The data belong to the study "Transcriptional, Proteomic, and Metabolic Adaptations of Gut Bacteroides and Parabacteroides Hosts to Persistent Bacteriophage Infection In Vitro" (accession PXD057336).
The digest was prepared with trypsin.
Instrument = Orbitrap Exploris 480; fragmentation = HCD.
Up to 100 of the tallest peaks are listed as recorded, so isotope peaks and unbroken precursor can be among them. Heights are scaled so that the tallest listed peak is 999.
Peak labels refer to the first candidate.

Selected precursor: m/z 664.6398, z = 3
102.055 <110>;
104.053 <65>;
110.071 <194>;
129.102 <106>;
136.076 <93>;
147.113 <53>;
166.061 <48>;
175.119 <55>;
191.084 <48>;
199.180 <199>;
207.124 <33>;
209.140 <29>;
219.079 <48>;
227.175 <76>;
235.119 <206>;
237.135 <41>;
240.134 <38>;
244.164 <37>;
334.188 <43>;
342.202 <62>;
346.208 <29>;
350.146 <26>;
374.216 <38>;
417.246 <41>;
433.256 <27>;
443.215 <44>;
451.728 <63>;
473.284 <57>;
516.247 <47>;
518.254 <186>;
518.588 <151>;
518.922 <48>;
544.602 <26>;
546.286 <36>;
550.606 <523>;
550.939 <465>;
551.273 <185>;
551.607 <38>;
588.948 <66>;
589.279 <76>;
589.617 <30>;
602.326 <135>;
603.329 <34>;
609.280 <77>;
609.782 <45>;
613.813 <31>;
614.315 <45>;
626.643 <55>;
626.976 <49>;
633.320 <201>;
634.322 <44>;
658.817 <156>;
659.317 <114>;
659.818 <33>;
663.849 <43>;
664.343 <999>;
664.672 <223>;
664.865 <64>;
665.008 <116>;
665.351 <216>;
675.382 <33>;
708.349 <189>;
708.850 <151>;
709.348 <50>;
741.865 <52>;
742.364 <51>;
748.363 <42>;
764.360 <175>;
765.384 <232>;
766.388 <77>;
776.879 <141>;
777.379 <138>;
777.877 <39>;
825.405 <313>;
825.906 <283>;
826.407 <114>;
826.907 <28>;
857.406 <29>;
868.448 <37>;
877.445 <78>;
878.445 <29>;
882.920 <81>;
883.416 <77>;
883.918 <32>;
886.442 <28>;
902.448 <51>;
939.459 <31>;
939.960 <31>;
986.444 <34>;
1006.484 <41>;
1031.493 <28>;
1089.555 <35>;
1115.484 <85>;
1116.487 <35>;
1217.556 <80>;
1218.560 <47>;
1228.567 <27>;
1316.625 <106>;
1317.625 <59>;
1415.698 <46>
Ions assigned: 147.113 [y(1)], 346.208 [y(3)], 417.246 [y(4)], 546.286 [y(5)], 633.320 [y(6)], 764.360 [y(7)], 877.445 [y(8)], 1006.484 [y(9)], 614.315 [b(5)], 857.406 [b(7)], 986.444 [b(8)], 1115.484 [b(9)], 1228.567 [b(10)], 129.102 [y(1)-H2O], 240.134 [b(2)-H2O], 102.055 [a(1)], 104.053 [imm(M)], 634.322 [y(6)+i], 878.445 [y(8)+i], 1116.487 [b(9)+i]
Candidate peptides:
1. EKENINEEELMSEAAQK | fairly confident
Modified residues: none; Molecular formula: C81H134N22O34S; Mass error: -8.9 ppm; Intensity explained: 13%; Taxon: Bacteroides intestinalis; Neutral mass: 1990.898 Da; Residues the ladder does not order: E1-I5, N6-E7, A15-Q16
Apparently also in the isolation window: ILDPHVVGEEHYEVAQR (3+), giving 175.119 [y(1)], 227.175 [b(2)], 342.202 [b(3)], 374.216 [y(3)], 473.284 [y(4)], 602.326 [y(5)], 675.382 [b(6)], 765.384 [y(6)], 902.448 [y(7)], 1031.493 [y(8)], 1089.555 [b(10)], 1217.556 [y(10)], 1316.625 [y(11)], 1415.698 [y(12)]